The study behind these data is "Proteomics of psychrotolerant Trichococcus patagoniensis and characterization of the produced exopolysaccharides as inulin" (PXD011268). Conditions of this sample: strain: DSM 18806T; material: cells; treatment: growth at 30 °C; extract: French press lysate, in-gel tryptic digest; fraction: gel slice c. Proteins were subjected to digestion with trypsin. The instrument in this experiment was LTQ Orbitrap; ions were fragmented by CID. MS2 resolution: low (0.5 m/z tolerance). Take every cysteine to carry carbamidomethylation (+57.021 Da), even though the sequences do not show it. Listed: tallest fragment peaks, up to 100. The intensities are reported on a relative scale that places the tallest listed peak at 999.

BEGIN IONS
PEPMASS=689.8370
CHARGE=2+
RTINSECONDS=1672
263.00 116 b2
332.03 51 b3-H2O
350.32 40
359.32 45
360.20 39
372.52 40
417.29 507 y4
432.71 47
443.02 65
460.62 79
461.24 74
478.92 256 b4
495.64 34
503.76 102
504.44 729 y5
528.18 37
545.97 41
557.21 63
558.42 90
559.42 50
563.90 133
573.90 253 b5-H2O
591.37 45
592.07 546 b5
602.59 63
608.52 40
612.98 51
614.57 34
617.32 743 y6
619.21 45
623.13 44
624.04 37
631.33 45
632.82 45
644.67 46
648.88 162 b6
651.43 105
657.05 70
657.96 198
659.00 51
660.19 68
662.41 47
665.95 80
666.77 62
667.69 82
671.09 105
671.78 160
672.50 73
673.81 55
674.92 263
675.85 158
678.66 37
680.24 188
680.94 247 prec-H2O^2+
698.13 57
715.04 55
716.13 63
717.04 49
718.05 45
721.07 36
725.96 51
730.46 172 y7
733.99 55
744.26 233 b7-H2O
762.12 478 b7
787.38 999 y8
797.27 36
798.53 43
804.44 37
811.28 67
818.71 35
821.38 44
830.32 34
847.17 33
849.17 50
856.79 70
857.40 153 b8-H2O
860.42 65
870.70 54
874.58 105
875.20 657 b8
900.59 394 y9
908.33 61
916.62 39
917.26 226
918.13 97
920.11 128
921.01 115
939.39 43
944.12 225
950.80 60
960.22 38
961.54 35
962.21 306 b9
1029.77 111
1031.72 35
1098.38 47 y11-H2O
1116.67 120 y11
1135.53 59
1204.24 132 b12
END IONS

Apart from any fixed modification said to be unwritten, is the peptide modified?
Reportable modification: yes; oxidation on M1.

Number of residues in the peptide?
Length: 13 residues.

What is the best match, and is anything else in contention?
#1 M[Oxidation]DSEIGLLSGGQR	secure

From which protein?
Putative ABC transport system ATP-binding protein (C8U37_108101, A0A2T5IL53), residues 148 to 160.

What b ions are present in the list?
b2, b4, b5, b6, b7, b8, b9 and b12.

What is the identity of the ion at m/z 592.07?
The peak at m/z 592.07 is b5: the first 5 residues (MDSEI), charge 1+.